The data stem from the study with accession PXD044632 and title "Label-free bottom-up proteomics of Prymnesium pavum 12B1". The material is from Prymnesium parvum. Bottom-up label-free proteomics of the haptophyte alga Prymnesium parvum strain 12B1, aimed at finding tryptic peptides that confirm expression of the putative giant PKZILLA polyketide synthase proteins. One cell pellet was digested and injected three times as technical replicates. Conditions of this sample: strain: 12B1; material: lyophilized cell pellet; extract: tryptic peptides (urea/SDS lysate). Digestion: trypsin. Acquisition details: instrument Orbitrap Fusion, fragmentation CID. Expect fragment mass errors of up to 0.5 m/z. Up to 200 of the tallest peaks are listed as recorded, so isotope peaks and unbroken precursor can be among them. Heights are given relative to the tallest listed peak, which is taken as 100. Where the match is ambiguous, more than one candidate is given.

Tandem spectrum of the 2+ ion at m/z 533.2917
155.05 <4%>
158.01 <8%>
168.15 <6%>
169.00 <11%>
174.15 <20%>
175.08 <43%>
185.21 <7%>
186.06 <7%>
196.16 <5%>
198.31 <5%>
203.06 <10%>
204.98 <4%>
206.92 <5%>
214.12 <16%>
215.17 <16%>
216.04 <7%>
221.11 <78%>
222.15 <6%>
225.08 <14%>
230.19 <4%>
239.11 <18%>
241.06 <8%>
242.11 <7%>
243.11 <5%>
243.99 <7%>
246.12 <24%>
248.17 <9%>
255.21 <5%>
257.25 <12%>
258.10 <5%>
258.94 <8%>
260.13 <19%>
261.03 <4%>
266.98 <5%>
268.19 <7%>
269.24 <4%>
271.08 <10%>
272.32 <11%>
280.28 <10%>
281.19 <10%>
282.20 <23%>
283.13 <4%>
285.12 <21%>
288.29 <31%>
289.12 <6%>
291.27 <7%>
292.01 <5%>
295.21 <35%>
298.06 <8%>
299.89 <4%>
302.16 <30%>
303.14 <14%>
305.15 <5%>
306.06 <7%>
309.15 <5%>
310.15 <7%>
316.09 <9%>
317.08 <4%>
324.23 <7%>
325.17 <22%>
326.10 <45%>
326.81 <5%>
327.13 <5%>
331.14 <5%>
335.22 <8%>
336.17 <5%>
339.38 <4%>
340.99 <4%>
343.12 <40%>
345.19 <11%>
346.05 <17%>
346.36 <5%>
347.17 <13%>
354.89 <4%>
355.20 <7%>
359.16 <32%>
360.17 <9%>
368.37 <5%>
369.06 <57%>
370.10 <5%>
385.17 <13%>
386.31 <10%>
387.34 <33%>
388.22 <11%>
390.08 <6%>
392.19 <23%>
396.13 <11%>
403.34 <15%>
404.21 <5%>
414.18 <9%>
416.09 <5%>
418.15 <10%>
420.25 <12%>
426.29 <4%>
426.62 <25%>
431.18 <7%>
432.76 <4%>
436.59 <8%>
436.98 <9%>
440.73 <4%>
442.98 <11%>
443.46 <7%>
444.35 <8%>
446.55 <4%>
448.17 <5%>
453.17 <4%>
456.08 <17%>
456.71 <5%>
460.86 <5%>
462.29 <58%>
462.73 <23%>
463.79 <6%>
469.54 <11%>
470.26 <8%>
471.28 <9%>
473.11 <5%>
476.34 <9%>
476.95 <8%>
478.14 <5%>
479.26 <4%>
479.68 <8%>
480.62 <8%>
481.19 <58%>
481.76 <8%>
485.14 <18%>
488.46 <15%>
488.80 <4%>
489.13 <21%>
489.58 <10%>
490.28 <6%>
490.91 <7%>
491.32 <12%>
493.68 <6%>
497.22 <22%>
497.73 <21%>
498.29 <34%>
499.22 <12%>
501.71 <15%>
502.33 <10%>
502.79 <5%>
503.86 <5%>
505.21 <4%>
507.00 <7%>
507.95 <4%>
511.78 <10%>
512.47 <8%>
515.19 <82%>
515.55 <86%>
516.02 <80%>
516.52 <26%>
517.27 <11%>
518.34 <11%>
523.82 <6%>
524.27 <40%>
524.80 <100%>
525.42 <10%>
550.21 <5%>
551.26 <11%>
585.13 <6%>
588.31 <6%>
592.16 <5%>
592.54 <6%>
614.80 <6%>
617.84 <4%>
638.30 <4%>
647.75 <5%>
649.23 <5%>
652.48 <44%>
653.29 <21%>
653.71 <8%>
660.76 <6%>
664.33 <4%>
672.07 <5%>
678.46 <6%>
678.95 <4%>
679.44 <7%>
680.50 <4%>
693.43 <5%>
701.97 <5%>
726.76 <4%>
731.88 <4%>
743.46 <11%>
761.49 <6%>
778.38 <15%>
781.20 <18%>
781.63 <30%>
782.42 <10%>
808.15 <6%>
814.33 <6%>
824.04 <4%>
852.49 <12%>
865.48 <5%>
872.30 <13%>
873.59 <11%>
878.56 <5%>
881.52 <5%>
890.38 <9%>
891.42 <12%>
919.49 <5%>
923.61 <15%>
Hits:
- AAAAEHQVLR	near certain, 99%
Theoretical neutral mass: 1064.5727 Da
Bond coverage: 8 of 9
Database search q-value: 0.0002
Source protein: PH domain-containing protein (AB1Y20_013426, A0AB34IFK5)
Position in protein: 339-348
Taxon: Prymnesium parvum
Interpreted peaks: 175.08 y1+, 196.16 b3-H2O+, 214.12 b3+, 257.25 a4+, 285.12 b4+, 288.29 y2+, 387.34 y3+, 388.22 y3+ M+1, 414.18 b5+, 462.29 y8++, 515.55 y4+, 524.27 p-H2O++, 551.26 b6+, 652.48 y5+, 653.29 y5+ M+1, 679.44 b7+, 778.38 b8+, 781.63 y6+, 852.49 y7+, 873.59 b9-H2O+, 891.42 b9+, 923.61 y8+